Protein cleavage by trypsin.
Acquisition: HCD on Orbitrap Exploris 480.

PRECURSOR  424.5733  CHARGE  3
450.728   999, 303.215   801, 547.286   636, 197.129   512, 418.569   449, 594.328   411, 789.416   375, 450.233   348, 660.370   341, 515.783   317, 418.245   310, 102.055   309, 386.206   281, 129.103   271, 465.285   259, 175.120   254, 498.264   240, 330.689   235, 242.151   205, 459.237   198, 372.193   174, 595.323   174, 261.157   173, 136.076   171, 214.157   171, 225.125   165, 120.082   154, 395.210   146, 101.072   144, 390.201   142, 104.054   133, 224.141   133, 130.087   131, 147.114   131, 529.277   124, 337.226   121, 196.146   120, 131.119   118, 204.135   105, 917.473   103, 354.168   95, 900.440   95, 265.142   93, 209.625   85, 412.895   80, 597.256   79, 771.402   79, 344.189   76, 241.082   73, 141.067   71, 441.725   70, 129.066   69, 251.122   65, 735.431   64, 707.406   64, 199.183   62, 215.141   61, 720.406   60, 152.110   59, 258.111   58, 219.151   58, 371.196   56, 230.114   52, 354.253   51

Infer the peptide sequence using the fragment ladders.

In neutral form, the 3+ precursor at m/z 424.5733 has a mass of 1270.698 Da.

Reading from the C-terminal end, the y series starts at water plus a proton (19.018):
y1 175.120: +156.102 = R
y2 303.215: +128.095 = K
y3 418.245: +115.030 = D
y4 547.286: +129.041 = E
y5 660.370: +113.084 = L/I
y6 789.416: +129.046 = E
y7 917.473: +128.057 = Q
Gap from the last y ion to MH+: 354.23 = a stretch that the mass alone does not identify

These singly charged ions give only part of the sequence: <354.23>QELEDKR. L is written for L/I.

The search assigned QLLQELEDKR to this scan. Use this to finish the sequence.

- QLL: calculated 354.227, observed 354.23
Its calculated mass is 1270.688 Da, and the precursor gives 1270.698.

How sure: secure
What each peak is:
- y7-NH3++, 450.73
- y2, 303.22
- y4, 547.29
- precursor-H2O+++, 418.57
- b5-H2O, 594.33
- y6, 789.42
- y7-H2O++, 450.23
- y5, 660.37
- y8++, 515.78
- y3, 418.25
- immonium E, 102.06
- y6-H2O++, 386.21
- b4-H2O, 465.29
- y1, 175.12
- y5++, 330.69
- b2, 242.15
- y7++, 459.24
- a2, 214.16
- b2-NH3, 225.13
- y6++, 395.21
- a1, 101.07
- b2-H2O, 224.14
- y4-H2O, 529.28
- b3-H2O, 337.23
- y7, 917.47
- y7-NH3, 900.44
- y4-H2O++, 265.14
- y3++, 209.63
- y6-H2O, 771.40
- y8+++, 344.19
- b6-H2O, 707.41
- y2++, 152.11
- int(QE), 258.11
- int(LQE), 371.20
- int(QE-CO), 230.11